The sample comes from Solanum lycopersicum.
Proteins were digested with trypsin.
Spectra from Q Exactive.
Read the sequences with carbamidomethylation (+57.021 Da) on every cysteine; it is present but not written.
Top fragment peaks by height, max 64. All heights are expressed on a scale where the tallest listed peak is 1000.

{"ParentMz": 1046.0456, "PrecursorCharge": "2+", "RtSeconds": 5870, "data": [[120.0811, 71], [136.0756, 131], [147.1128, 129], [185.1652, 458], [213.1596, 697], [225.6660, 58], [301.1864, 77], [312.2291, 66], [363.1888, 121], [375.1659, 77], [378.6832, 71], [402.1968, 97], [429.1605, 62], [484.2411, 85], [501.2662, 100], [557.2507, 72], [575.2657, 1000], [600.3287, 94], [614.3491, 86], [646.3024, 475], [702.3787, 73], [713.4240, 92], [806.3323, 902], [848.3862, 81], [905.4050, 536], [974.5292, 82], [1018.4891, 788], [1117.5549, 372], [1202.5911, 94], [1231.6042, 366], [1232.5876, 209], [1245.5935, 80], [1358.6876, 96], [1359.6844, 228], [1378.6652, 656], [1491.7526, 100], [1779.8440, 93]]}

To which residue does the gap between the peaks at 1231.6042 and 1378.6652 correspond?
Gap: 147.0610 | Match: phenylalanine (F) | Residue mass: 147.0684

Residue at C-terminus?
Lysine, symbol K.

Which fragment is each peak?
y1 = 147.11 | y3 = 363.19 | y5 = 575.27 | y6 = 646.30 | y7 = 806.33 | y8 = 905.41 | y9 = 1018.49 | y10 = 1117.55 | y11 = 1231.60 | y12 = 1378.67 | y13 = 1491.75 | y16 = 1779.84 | b2 = 213.16 | b3 = 312.23 | b6 = 600.33 | b7 = 713.42 | b9 = 974.53 | y5-H2O = 557.25 | a2 = 185.17 | internal SSNL = 402.20 | internal PDSE = 429.16 | Imm-F = 120.08

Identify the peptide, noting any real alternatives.
VLVSSNLFNVLVCAPDSEK
Probability: 0.99
Close rivals: none

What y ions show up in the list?
y1, y3, y5, y6, y7, y8, y9, y10, y11, y12, y13 and y16.

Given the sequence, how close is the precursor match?
The theoretical value, m/z 1046.0432, yields a relative error of +2.3 ppm.